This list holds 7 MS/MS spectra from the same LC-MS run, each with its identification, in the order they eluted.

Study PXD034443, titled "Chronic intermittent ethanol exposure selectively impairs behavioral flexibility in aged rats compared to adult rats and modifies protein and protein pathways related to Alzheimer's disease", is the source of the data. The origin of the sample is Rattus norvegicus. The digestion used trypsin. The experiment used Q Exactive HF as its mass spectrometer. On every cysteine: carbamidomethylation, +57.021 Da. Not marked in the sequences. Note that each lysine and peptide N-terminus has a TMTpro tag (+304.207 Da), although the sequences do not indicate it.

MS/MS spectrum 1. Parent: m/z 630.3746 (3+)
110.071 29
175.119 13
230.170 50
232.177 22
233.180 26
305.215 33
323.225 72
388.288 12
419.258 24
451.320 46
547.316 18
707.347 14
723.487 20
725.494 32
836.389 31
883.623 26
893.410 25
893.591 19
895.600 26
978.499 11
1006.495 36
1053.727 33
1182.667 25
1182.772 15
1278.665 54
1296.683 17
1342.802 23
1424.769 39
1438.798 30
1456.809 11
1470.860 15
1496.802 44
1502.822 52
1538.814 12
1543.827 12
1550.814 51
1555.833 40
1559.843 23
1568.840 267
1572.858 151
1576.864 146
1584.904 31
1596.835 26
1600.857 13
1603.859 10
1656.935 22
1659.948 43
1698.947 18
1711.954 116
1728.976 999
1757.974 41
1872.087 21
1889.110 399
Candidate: NQCEGIKK (prob. 0.90)
Fragment assignments: 305.215 intact tag | 419.258 b1 | 451.320 y1 | 547.316 b2 | 707.347 b3 | 836.389 b4 | 883.623 y2 | 893.410 b5 | 978.499 a6 | 1006.495 b6 | 1053.727 y4 | 1182.772 y5 | 1342.802 y6 | 1438.798 b7 | 1470.860 y7 | 1889.110 p

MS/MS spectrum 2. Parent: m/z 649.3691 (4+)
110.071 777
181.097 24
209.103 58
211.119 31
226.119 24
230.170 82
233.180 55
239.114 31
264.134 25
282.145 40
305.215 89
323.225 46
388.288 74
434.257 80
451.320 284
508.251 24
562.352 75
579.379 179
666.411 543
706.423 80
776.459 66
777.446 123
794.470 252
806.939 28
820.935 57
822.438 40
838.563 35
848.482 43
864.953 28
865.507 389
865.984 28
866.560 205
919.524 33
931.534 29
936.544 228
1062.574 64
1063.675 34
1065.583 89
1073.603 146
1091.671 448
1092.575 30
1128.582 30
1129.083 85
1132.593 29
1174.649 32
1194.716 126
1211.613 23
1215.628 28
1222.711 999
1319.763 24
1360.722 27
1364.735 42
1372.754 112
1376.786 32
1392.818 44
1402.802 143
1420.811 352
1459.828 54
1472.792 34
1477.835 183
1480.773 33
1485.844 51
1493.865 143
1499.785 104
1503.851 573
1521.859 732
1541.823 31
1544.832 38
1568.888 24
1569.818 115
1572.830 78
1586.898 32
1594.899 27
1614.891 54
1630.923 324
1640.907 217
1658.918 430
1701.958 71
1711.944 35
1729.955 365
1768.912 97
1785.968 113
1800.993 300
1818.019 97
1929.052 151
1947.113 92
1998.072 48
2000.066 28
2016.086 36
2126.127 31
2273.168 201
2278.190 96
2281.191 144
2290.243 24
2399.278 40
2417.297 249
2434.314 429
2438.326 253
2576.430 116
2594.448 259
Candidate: EKPQMPTTHAAQSQK (prob. 0.99)
Fragment assignments: 110.071 immonium H | 209.103 int. HA | 211.119 int. TH-28 | 226.119 int. PQ | 239.114 int. TH | 305.215 intact tag | 434.257 b1 | 451.320 y1 | 508.251 int. PTTHA | 562.352 y2-17 | 579.379 y2 | 666.411 y3 | 776.459 y4-18 | 777.446 y4-17 | 794.470 y4 | 838.563 a2 | 848.482 y5-17 | 864.953 y13^2 | 865.507 y5 | 866.560 b2 | 919.524 y6-17 | 936.544 y6 | 1063.675 a4 | 1073.603 y7 | 1091.671 b4 | 1174.649 y8 | 1194.716 a5 | 1222.711 b5 | 1319.763 b6 | 1372.754 y10 | 1392.818 a7 | 1402.802 b7-18 | 1420.811 b7 | 1493.865 a8 | 1503.851 b8-18 | 1521.859 b8 | 1630.923 a9 | 1640.907 b9-18 | 1658.918 b9 | 1701.958 a10 | 1711.944 b10-18 | 1729.955 b10 | 1800.993 b11 | 1929.052 b12 | 1998.072 b13-18 | 2016.086 b13 | 2126.127 b14-18 | 2594.448 p

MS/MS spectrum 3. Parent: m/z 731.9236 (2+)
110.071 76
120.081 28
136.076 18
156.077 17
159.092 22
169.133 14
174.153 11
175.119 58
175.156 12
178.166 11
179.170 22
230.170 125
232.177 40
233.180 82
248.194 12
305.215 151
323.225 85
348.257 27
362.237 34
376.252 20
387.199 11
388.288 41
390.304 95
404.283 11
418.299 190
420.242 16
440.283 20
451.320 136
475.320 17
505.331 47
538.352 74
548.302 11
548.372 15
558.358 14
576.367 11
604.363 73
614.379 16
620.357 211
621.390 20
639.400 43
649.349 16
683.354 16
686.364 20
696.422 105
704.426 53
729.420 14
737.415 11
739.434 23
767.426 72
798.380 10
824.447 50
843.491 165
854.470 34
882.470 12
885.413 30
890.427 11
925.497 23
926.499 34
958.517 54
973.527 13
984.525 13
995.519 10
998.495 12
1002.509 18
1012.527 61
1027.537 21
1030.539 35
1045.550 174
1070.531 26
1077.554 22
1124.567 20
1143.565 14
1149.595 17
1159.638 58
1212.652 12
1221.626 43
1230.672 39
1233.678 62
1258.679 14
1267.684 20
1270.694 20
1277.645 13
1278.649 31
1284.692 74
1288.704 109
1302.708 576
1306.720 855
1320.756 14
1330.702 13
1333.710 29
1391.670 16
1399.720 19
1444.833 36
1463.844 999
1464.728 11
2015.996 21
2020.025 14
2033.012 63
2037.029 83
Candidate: ISDFGTSK (prob. 0.99)
Fragment assignments: 120.081 immonium F | 305.215 intact tag | 390.304 a1 | 418.299 b1 | 451.320 y1 | 505.331 b2 | 538.352 y2 | 620.357 b3 | 621.390 y3-18 | 639.400 y3 | 696.422 y4 | 739.434 a4 | 767.426 b4 | 824.447 b5 | 843.491 y5 | 925.497 b6 | 958.517 y6 | 1012.527 b7 | 1027.537 y7-18 | 1045.550 y7

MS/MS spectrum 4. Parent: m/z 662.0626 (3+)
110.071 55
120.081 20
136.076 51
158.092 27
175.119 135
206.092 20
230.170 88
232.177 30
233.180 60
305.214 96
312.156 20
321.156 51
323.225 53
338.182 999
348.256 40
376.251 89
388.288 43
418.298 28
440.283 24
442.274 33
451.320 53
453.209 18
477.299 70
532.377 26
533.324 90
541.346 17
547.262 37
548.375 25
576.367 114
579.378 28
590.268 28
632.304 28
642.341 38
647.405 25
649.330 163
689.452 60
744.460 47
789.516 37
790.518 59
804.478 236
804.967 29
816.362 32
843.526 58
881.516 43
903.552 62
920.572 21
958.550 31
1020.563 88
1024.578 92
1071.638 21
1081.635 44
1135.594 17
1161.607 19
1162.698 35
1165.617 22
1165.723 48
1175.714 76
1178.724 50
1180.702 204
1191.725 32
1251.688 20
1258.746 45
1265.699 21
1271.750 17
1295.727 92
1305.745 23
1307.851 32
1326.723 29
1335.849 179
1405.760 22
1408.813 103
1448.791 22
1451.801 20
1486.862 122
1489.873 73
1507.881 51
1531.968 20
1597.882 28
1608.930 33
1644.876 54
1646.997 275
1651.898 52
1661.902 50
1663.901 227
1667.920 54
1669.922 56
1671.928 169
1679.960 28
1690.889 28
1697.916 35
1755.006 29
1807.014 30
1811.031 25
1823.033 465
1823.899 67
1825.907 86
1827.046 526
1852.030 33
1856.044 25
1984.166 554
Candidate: ATVIDVKPVDYR (prob. 0.99)
Fragment assignments: 136.076 immonium Y | 158.092 y1-17 | 175.119 y1 | 305.214 intact tag | 312.156 int. PVD | 321.156 y2-17 | 338.182 y2 | 348.256 a1 | 376.251 b1 | 453.209 y3 | 477.299 b2 | 532.377 int. VK | 548.375 a3 | 576.367 b3 | 632.304 y5-17 | 647.405 int. DVK | 649.330 y5 | 689.452 b4 | 744.460 int. DVKP | 804.478 b5 | 804.967 y11^2 | 903.552 b6 | 1081.635 y6 | 1162.698 y7-18 | 1180.702 y7 | 1295.727 y8 | 1307.851 a7 | 1335.849 b7 | 1408.813 y9 | 1489.873 y10-18 | 1507.881 y10 | 1531.968 b9 | 1608.930 y11 | 1646.997 b10 | 1984.166 p

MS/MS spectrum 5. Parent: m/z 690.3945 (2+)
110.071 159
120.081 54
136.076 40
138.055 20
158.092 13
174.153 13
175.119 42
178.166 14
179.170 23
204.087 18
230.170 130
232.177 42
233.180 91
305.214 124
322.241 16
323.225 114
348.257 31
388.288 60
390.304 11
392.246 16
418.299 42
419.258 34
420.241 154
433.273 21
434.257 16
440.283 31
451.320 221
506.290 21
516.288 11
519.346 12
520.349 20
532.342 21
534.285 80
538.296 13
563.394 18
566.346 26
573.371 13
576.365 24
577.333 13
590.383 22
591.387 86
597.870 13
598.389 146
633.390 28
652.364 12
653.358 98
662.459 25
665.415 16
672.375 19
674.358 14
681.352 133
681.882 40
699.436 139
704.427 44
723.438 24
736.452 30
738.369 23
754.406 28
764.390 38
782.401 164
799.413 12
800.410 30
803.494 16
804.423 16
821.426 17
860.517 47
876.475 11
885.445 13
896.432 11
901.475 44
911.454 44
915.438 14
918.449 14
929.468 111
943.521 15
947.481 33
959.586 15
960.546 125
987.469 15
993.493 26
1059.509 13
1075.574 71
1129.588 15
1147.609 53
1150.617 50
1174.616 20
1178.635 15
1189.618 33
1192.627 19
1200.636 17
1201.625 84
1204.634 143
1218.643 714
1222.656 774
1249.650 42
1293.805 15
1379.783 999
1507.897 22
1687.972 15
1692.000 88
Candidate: GGSFEFK (prob. 0.90)
Fragment assignments: 120.081 immonium F | 305.214 intact tag | 419.258 b2 | 451.320 y1 | 506.290 b3 | 598.389 y2 | 653.358 b4 | 681.882 p-17^2 | 754.406 a5 | 764.390 b5-18 | 782.401 b5 | 901.475 a6 | 911.454 b6-18 | 929.468 b6 | 943.521 y5-18 | 1379.783 p

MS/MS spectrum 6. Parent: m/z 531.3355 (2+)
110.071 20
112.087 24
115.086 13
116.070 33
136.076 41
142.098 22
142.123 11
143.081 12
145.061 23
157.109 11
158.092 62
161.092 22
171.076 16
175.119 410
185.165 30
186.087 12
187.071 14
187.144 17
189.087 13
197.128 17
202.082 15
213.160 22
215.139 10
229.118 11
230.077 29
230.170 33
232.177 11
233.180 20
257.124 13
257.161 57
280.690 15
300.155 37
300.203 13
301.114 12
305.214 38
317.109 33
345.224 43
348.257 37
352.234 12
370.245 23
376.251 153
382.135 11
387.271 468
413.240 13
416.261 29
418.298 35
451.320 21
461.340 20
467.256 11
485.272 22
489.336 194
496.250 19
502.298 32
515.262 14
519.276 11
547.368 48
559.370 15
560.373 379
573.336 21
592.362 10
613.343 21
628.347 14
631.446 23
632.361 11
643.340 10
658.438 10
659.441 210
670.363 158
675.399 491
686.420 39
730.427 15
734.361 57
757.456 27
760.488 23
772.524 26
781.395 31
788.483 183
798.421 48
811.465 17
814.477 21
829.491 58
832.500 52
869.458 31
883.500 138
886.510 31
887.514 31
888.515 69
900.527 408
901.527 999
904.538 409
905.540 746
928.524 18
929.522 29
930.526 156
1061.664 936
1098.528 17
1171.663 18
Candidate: ALADLVR (prob. 0.99)
Fragment assignments: 112.087 immonium R-17 | 157.109 y1-18 | 158.092 y1-17 | 175.119 y1 | 257.161 y2-17 | 300.155 int. LAD | 305.214 intact tag | 348.257 a1 | 370.245 y3-17 | 376.251 b1 | 387.271 y3 | 413.240 int. LADL | 461.340 a2 | 485.272 y4-17 | 489.336 b2 | 502.298 y4 | 560.373 b3 | 573.336 y5 | 675.399 b4 | 686.420 y6 | 760.488 a5 | 788.483 b5 | 1061.664 p

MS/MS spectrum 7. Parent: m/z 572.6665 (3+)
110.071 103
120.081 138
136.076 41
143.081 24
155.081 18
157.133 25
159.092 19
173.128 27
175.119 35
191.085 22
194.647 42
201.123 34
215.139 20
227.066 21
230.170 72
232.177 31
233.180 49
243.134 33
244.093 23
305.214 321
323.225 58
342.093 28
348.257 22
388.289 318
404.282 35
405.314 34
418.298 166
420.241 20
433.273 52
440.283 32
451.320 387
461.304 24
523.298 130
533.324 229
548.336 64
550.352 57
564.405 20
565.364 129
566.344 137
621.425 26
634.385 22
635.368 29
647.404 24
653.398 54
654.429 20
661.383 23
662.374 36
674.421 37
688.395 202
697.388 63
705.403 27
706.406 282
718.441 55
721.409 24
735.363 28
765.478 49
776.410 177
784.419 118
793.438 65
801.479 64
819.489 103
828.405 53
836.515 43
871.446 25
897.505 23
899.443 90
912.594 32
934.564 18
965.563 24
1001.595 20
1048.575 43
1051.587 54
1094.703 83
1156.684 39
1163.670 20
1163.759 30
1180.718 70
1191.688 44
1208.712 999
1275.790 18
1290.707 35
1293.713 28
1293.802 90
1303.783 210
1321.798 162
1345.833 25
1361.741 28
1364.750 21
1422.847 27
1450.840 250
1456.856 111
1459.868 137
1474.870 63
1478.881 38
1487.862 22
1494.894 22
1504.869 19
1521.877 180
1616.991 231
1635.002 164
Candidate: QTATILSMDK (prob. 0.99)
Fragment assignments: 305.214 intact tag | 433.273 b1 | 451.320 y1 | 548.336 y2-18 | 566.344 y2 | 688.395 b4-18 | 697.388 y3 | 706.406 b4 | 784.419 y4 | 801.479 b5-18 | 819.489 b5 | 897.505 y5 | 1001.595 b7-18